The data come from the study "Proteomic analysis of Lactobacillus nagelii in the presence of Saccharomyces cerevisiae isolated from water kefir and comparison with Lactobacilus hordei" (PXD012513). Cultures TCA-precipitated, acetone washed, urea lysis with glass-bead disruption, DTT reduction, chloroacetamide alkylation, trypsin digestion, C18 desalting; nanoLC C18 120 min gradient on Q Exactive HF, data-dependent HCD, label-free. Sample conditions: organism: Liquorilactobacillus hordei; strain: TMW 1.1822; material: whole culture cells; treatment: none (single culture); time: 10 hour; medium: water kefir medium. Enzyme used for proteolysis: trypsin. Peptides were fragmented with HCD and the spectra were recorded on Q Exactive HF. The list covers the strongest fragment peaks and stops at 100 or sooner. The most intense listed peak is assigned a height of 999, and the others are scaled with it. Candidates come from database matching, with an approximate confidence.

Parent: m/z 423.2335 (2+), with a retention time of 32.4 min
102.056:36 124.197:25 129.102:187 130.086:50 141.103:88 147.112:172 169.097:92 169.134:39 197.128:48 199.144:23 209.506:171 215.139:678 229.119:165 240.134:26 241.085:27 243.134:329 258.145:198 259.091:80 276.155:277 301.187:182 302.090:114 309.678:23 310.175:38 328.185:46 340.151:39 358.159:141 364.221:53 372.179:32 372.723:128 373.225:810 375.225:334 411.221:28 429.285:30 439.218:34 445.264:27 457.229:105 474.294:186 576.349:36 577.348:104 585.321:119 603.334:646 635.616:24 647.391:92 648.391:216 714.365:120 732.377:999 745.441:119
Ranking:
  IEEVVEK - 99%
Mods: none; Theoretical neutral mass: 844.4542 Da; Mass error: -2.1 ppm; Measured neutral mass: 844.452 Da; Order not fixed by the main ion series: none
Matched peaks: 102.056 is immonium E, 129.102 is y1-H2O, 130.086 is y1-NH3, 147.112 is y1, 199.144 is VV internal, 215.139 is a2, 229.119 is EV internal, 243.134 is b2, 258.145 is y2-H2O, 259.091 is EE internal, 276.155 is y2, 310.175 is EVV-H2O internal, 328.185 is EVV internal, 340.151 is EEV-H2O internal, 358.159 is EEV internal, 372.179 is b3, 375.225 is y3, 457.229 is EEVV internal, 474.294 is y4, 585.321 is y5-H2O, 603.334 is y5, 714.365 is y6-H2O, 732.377 is y6
Probably co-isolated: VPAFKPGK (2+, m/z 422.26): 197.128 is b2, 301.187 is y3, 429.285 is y4, 576.349 is y5, 647.391 is y6